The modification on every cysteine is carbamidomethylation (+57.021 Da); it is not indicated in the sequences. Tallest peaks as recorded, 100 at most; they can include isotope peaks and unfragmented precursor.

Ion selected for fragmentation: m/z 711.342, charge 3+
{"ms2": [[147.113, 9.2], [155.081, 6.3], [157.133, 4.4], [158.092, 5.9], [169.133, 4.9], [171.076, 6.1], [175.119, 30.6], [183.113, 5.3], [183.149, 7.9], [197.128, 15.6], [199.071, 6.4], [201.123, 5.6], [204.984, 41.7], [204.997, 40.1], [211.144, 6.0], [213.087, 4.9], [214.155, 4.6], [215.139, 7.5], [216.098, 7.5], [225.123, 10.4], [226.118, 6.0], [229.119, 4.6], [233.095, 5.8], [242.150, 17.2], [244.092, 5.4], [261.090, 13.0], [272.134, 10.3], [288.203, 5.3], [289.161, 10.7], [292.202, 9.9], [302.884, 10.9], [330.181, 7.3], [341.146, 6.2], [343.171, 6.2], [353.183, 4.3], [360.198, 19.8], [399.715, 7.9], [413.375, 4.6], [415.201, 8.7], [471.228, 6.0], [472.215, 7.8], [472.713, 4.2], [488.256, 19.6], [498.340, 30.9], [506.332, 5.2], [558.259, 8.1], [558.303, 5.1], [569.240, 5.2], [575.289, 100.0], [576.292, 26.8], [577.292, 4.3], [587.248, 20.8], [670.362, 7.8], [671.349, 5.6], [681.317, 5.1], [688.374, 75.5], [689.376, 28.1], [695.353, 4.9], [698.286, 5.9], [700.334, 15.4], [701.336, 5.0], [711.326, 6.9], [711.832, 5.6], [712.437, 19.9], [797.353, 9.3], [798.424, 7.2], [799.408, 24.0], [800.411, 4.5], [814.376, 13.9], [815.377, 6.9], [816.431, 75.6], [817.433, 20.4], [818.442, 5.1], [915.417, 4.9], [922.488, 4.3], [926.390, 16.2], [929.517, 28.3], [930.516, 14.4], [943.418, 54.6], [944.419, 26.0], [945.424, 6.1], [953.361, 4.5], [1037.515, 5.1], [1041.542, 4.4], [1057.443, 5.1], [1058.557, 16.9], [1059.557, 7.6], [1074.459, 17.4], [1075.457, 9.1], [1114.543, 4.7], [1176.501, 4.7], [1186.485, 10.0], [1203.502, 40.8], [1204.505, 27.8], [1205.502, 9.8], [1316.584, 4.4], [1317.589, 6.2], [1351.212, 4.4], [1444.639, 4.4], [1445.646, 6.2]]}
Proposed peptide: [+26.0157]-KMEGDLNEMEIQLSQANR
Assignment confidence: 85%
Lower-ranked matches: none in contention
PTMs: an acetaldehyde adduct on the N-terminus
Calculated mass: 2131.0038 Da
Cleavages seen: 14 of 17
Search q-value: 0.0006
Stretches of unproven order: K1-E3, G4-D5
Identified fragments: 175.119 y1+ | 289.161 y2+ | 360.198 y3+ | 488.256 y4+ | 575.289 y5+ | 688.374 y6+ | 816.431 y7+ | 929.517 y8+ | 1058.557 y9+ | 415.201 b3+ | 587.248 b5+ | 700.334 b6+ | 814.376 b7+ | 943.418 b8+ | 1074.459 b9+ | 1203.502 b10+ | 1316.584 b11+ | 1444.639 b12+ | 158.092 y1-NH3+ | 272.134 y2-NH3+ | 343.171 y3-NH3+ | 471.228 y4-NH3+ | 558.259 y5-NH3+ | 670.362 y6-H2O+ | 671.349 y6-NH3+ | 798.424 y7-H2O+ | 799.408 y7-NH3+ | 399.715 y7-H2O++ | 915.417 y16-NH3++ | 569.240 b5-H2O+ | 797.353 b7-NH3+ | 926.390 b8-NH3+ | 1186.485 b10-NH3+ | 183.113 internal-LS-H2O | 201.123 internal-LS | 214.155 internal-IQ-CO | 216.098 internal-SQ | 229.119 internal-DL | 233.095 internal-ME-CO | 242.150 internal-IQ | 244.092 internal-NE | 261.090 internal-ME | 576.292 y5+ iso1 | 577.292 y5+ iso2 | 689.376 y6+ iso1 | 701.336 b6+ iso1 | 800.411 y7-NH3+ iso1 | 815.377 b7+ iso1 | 817.433 y7+ iso1 | 818.442 y7+ iso2 | 930.516 y8+ iso1 | 944.419 b8+ iso1 | 945.424 b8+ iso2 | 1059.557 y9+ iso1 | 1075.457 b9+ iso1 | 1204.505 b10+ iso1 | 1205.502 b10+ iso2 | 1317.589 b11+ iso1 | 1445.646 b12+ iso1

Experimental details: Taxon: Mus musculus. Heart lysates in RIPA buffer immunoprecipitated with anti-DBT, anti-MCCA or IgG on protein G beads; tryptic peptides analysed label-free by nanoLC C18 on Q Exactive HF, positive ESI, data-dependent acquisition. Experimental condition: genotype: wild type; treatment: IgG control pull-down. Protein cleavage by trypsin. How were the ions fragmented? By HCD.